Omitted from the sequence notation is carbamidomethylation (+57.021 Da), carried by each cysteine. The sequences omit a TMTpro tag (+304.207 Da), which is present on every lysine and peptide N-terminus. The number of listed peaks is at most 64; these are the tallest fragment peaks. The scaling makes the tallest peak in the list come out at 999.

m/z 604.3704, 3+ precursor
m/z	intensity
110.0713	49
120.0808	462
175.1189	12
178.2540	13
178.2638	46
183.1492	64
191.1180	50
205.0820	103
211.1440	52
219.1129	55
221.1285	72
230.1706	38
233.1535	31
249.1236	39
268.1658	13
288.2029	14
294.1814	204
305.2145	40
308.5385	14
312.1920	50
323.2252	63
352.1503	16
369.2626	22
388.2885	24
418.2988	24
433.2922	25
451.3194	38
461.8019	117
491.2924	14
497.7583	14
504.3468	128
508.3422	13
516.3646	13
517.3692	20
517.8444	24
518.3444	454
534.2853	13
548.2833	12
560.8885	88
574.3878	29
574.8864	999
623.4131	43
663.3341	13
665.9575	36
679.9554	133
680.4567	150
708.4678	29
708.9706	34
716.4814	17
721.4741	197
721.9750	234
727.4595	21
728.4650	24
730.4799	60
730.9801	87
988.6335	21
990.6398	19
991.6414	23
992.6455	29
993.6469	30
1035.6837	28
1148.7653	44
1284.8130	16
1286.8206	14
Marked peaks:
205.0820  y2
352.1503  y3
663.3341  y6
369.2626  b1++
433.2922  b2++
461.8019  b3++
1035.6837  b4
518.3444  b4++
1148.7653  b5
574.8864  b5++
623.4131  b6++
679.9554  b7++
730.4799  b8++
721.4741  b8-H2O++
183.1492  int(LP-CO)
191.1180  int(FA-CO)
211.1440  int(LP)
219.1129  int(FA)
221.1285  int(TF-CO)
249.1236  int(TF)
294.1814  int(PLT-H2O)
312.1920  int(PLT)
120.0808  imm(F)
305.2145  tag ion
680.4567  b7++ M+1
721.9750  b8-H2O++ M+1
730.9801  b8++ M+1
First choice: KQGLLPLTFAD (99%)
Theoretical neutral mass: 1810.0850 Da
Precursor mass error: +2.4 ppm
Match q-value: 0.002
Protein: Aconitate hydratase, mitochondrial (Aco2, Q99KI0)
Position in protein: 701-711
Order taken from the database: A10-D11

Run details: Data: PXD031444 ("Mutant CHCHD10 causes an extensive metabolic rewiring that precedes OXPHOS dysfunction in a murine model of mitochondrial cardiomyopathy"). The sample comes from Mus musculus. Recorded for this sample: material: heart. Digested with trypsin. MS/MS on Orbitrap Fusion Lumos, fragmentation by HCD.